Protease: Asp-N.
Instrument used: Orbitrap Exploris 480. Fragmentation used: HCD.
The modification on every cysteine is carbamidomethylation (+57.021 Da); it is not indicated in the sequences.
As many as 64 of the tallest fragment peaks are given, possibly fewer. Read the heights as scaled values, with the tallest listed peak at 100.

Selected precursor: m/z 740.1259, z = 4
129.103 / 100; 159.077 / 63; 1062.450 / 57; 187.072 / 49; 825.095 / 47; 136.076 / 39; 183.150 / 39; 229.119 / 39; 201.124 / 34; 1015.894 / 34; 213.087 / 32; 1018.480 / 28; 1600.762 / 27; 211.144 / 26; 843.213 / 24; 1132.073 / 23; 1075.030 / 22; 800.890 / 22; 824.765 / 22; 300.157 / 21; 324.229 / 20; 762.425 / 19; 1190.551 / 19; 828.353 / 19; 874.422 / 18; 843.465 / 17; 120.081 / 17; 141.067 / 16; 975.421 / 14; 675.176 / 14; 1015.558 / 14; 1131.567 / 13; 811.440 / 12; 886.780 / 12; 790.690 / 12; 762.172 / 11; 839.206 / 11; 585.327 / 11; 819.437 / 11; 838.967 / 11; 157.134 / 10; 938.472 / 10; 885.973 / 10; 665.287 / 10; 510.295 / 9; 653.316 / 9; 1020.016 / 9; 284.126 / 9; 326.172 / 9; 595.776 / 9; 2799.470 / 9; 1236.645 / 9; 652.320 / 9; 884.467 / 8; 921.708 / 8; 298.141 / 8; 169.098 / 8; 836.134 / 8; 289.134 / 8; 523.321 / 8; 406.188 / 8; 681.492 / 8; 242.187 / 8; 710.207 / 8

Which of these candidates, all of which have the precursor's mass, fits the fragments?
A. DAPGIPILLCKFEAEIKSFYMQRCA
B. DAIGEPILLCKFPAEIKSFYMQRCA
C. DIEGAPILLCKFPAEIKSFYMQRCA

Answer B: DAIGEPILLCKFPAEIKSFYMQRCA.

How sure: 0.99
Assignments:
| m/z | ion |
|---|---|
| 120.081 | imm(F) |
| 136.076 | imm(Y) |
| 159.077 | a2 |
| 169.098 | int PA |
| 183.150 | int PI-CO |
| 187.072 | b2 |
| 211.144 | int PI |
| 242.187 | int IK |
| 284.126 | int GEP |
| 289.134 | int CK |
| 298.141 | int PAE |
| 300.157 | b3 |
| 324.229 | int PIL |
| 406.188 | y3 |
| 595.776 | y9²⁺ |
| 652.320 | y10²⁺ |
| 665.287 | y5 |
| 800.890 | y13²⁺ |
| 824.765 | y20³⁺ |
| 825.095 | y20³⁺ iso1 |
| 828.353 | y6 |
| 874.422 | y14²⁺ |
| 884.467 | b16²⁺ |
| 886.780 | y22³⁺ |
| 938.472 | y15²⁺ |
| 975.421 | y7 |
| 1018.480 | y16²⁺ |
| 1062.450 | y8 |
| 1075.030 | y17²⁺ |
| 1131.567 | y18²⁺ |
| 1132.073 | y18²⁺ iso1 |
| 1190.551 | y9 |
| 1236.645 | y20²⁺ |
| 1600.762 | y13 |